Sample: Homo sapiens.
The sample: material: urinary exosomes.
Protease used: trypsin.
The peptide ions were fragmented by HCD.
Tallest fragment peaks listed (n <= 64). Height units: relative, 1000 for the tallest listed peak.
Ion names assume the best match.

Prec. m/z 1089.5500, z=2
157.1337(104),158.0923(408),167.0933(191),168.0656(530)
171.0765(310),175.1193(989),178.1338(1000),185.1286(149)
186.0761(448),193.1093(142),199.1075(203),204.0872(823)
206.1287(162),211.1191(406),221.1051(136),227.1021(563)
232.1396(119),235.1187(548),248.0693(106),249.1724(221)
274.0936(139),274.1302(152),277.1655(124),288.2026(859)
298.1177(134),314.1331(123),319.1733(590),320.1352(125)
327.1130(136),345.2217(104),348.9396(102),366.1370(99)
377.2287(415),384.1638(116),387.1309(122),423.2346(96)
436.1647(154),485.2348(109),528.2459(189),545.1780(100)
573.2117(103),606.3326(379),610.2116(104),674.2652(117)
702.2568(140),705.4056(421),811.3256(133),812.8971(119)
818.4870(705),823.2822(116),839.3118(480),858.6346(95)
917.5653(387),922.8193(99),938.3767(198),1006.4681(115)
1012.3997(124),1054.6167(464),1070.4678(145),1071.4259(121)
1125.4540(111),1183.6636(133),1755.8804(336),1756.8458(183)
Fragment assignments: a2 at 157.1337, y1-NH3 at 158.0923, y1 at 175.1193, b2 at 185.1286, y2 at 288.2026, y3 at 345.2217, b4 at 423.2346, internal PSC[+57.0215]NN at 573.2117, y5 at 606.3326, internal PSC[+57.0215]NNE at 702.2568, y6 at 705.4056, y7 at 818.4870, y8 at 917.5653, y9 at 1054.6167, y10 at 1183.6636, y15 at 1755.8804
Best match: LATHPSC[+57.0215]NNEHVIVFNGIR
Probability: 99%
Close rivals: -
Formula: C94H148N30O28S; Error: +2.5 ppm; Share of listed intensity explained: 34%; Source protein: Cubilin (CUBN, O60494); Residues: 2499-2517; Organism: Homo sapiens; Order not fixed by the main ion series: L1-A2, T3-H4, P5-N9, F15-N16